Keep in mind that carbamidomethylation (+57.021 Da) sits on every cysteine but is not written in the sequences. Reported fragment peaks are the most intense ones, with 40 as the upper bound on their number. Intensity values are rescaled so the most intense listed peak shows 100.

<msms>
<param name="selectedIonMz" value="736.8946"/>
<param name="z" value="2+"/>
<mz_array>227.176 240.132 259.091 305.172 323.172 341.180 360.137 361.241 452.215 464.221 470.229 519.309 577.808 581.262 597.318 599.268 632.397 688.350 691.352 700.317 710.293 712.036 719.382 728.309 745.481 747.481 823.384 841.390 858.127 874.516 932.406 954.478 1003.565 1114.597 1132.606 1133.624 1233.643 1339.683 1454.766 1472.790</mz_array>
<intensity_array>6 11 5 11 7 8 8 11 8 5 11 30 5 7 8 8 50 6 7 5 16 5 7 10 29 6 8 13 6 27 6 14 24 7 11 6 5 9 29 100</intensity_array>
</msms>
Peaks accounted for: y3 +TLK = 361.241; y5 +GT = 519.309; y6 +L = 632.397; y7 +L = 745.481; y8 +E = 874.516; y9 +E = 1003.565; y10 +E = 1132.606; y11 +T = 1233.643; b2 +(pyro)-QK = 240.132; b3 +T = 341.180; b4 +E = 470.229; b5 +E = 599.268; b6 +E = 728.309; b7 +L = 841.390; b8 +L = 954.478; y10-H2O = 1114.597; b3-H2O = 323.172; b4-H2O = 452.215; b5-H2O = 581.262; b6-H2O = 710.293; b7-H2O = 823.384; a6 = 700.317; int. LL = 227.176; int. EE = 259.091; int. TEE = 360.137
Sequence: (pyro)-QKTEEELLGTTLK - very high
Theoretical neutral mass: 1471.7770 Da; Error: -1.6 ppm; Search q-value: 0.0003; Protein's organism: Mus musculus; Precursor neutral mass: 1471.775 Da; Order not fixed by the main ion series: Q1-K2, G9-T10, T11-K13

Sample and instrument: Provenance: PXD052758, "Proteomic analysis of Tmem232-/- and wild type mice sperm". The sample under study is from Mus musculus. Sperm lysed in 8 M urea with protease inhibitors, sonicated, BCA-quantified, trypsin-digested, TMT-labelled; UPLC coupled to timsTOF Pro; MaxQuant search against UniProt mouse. Conditions of this sample: material: sperm from caudal epididymis; time: 8 weeks old; multiplexed genotypes: Tmem232 knockout and wild type. Proteolysis was carried out with trypsin. The mass spectrometer used for acquisition was timsTOF Pro. These are deconvoluted peaks, so an ion of higher charge, the precursor included, can appear at its 1+ m/z.